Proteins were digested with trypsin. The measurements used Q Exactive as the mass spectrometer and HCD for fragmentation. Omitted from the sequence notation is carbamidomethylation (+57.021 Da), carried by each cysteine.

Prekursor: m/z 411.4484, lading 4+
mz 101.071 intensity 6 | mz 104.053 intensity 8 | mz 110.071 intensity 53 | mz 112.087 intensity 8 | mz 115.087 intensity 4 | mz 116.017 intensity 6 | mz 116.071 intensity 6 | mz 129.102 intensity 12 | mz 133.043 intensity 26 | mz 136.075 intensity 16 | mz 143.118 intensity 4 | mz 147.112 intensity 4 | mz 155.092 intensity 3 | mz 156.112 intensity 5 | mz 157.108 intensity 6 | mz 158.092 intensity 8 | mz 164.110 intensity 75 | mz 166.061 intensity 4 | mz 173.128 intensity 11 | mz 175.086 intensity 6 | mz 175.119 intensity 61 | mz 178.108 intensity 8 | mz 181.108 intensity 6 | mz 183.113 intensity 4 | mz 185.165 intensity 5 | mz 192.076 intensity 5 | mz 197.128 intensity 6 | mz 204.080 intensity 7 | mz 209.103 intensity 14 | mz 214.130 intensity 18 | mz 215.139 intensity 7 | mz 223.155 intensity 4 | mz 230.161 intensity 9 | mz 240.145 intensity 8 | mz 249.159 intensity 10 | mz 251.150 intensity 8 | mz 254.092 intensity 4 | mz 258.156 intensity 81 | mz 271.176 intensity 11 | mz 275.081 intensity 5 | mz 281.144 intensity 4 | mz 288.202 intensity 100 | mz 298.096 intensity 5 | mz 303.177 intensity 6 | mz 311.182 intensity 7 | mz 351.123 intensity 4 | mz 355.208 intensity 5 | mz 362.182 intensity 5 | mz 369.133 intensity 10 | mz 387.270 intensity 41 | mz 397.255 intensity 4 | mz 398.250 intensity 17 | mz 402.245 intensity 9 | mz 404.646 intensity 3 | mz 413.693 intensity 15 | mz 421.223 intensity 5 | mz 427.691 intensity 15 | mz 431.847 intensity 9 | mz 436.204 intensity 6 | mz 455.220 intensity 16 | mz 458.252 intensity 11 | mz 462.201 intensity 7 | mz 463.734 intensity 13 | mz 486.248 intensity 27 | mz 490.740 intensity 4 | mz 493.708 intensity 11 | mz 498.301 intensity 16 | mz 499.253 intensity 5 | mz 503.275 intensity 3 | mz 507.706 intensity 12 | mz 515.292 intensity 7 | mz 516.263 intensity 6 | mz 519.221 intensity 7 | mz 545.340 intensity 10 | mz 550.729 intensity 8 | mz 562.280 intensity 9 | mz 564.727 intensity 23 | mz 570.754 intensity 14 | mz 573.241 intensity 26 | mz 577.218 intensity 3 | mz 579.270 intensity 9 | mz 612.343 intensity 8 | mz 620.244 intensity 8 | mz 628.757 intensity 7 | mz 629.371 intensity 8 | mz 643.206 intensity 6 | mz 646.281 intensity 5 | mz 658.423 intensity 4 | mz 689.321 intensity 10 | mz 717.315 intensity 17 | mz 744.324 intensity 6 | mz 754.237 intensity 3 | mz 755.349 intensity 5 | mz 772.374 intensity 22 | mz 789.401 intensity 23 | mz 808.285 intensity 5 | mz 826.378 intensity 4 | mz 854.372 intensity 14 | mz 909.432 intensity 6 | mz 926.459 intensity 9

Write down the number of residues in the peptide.
Its length is 13 residues.

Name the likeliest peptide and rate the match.
RTPMCAHCNQVIR
Confidence: 0.99
Lower-ranked matches: none close

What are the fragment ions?
175.119: y(1)
288.202: y(2)
387.270: y(3)
629.371: y(5)
789.401: y(6)
926.459: y(7)
463.734: y(7)++
499.253: y(8)++
579.270: y(9)++
258.156: b(2)
355.208: b(3)
178.108: b(3)++
486.248: b(4)
646.281: b(5)
717.315: b(6)
854.372: b(7)
427.691: b(7)++
507.706: b(8)++
564.727: b(9)++
628.757: b(10)++
157.108: y(1)-H2O
158.092: y(1)-NH3
271.176: y(2)-NH3
498.301: y(4)-NH3
612.343: y(5)-NH3
772.374: y(6)-NH3
909.432: y(7)-NH3
455.220: y(7)-NH3++
490.740: y(8)-NH3++
570.754: y(9)-NH3++
240.145: b(2)-H2O
620.244: b(10)-NH3++
230.161: a(2)
458.252: a(4)
689.321: a(6)
826.378: a(7)
181.108: internal AH-CO
209.103: internal AH
275.081: internal CN
298.096: internal HC
369.133: internal CAH
101.071: Q immonium
104.053: M immonium
110.071: H immonium
112.087: R-NH3 immonium
133.043: C(cam) immonium

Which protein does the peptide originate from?
PDZ and LIM domain protein 5 (PDLIM5, Q96HC4), residues 416 to 428.

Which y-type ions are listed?
y1, y2, y3, y5, y6, y7, y8 and y9.